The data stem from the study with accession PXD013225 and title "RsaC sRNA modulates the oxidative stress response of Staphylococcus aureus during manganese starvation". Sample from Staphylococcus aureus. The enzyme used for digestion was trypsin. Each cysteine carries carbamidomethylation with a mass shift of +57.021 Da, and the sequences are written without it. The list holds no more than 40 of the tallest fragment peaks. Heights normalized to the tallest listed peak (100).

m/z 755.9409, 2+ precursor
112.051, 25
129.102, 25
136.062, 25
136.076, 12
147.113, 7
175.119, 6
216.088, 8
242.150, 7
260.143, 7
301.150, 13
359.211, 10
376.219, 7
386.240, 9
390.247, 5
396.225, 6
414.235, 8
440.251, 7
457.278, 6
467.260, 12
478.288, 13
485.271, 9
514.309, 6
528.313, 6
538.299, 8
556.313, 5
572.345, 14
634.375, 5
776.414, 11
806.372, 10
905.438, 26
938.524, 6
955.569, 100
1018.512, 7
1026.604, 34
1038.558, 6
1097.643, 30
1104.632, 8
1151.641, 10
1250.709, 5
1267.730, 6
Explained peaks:
* 175.119 = y1
* 390.247 = y3
* 955.569 = y8
* 478.288 = y8(2+)
* 1026.604 = y9
* 1097.643 = y10
* 634.375 = y12(2+)
* 301.150 = b4
* 414.235 = b5
* 485.271 = b6
* 556.313 = b7
* 396.225 = b5-H2O
* 467.260 = b6-H2O
* 538.299 = b7-H2O
* 386.240 = a5
* 457.278 = a6
* 528.313 = a7
* 242.150 = internal-QI
Candidate: SGVGLAAPQINISKR
Probability correct: 99%
Elemental formula: C65H115N21O20 | Monoisotopic mass: 1509.8627 Da | Precursor error: +3.0 ppm | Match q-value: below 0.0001